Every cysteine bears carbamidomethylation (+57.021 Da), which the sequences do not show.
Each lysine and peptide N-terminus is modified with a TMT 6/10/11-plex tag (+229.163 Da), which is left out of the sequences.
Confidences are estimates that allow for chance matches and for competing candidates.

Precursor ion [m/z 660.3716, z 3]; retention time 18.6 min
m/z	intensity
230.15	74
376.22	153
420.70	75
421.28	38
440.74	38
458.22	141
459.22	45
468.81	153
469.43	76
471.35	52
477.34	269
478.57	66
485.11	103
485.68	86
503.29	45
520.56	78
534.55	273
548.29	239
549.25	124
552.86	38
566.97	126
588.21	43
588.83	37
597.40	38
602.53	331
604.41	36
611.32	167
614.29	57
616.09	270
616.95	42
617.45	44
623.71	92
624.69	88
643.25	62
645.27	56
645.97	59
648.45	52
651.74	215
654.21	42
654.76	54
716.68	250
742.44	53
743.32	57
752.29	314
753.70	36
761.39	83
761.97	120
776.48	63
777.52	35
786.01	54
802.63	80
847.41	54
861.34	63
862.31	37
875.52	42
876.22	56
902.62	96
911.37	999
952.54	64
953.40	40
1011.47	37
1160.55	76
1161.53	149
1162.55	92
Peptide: IDRPEEYADIATK 99%
PTMs: only the fixed ones
Molecular formula: C82[13C]8H145N19[15N]2O28
Calculated monoisotopic mass: 1978.0777 Da
Error: +7.7 ppm
Explained intensity: 34%
Cleavages seen: 9 of 12
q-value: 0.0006
Source protein: UPF0227 protein YcfP (ycfP, P0A8E3)
Position in protein: 102-114
Order taken from the database: I1-D2, P4-E5, D9-I10
Fragment annotation:
230.15	74	unknown
376.22	153	y1
420.70	75	b5^2
421.28	38	unknown
440.74	38	unknown
458.22	141	b2
459.22	45	unknown
468.81	153	unknown
469.43	76	unknown
471.35	52	unknown
477.34	269	y2
478.57	66	unknown
485.11	103	b6^2
485.68	86	unknown
503.29	45	unknown
520.56	78	unknown
534.55	273	unknown
548.29	239	y3
549.25	124	unknown
552.86	38	unknown
566.97	126	b7^2
588.21	43	unknown
588.83	37	unknown
597.40	38	b3-17
602.53	331	b8^2
604.41	36	unknown
611.32	167	unknown
614.29	57	b3
616.09	270	unknown
616.95	42	unknown
617.45	44	unknown
623.71	92	unknown
624.69	88	unknown
643.25	62	unknown
645.27	56	unknown
645.97	59	unknown
648.45	52	unknown
651.74	215	unknown
654.21	42	unknown
654.76	54	unknown
716.68	250	b10^2
742.44	53	unknown
743.32	57	unknown
752.29	314	b11^2
753.70	36	unknown
761.39	83	y11^2
761.97	120	unknown
776.48	63	y5
777.52	35	y5+i
786.01	54	unknown
802.63	80	b12^2
847.41	54	y6
861.34	63	unknown
862.31	37	unknown
875.52	42	unknown
876.22	56	unknown
902.62	96	unknown
911.37	999	unknown
952.54	64	unknown
953.40	40	unknown
1011.47	37	unknown
1160.55	76	unknown
1161.53	149	unknown
1162.55	92	unknown

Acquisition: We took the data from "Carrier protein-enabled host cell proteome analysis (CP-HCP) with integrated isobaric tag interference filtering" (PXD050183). Organism: Escherichia coli. Proteins were cut into peptides with trypsin. MS/MS on Orbitrap Fusion, fragmentation by CID. Expect fragment mass errors of up to 0.5 m/z.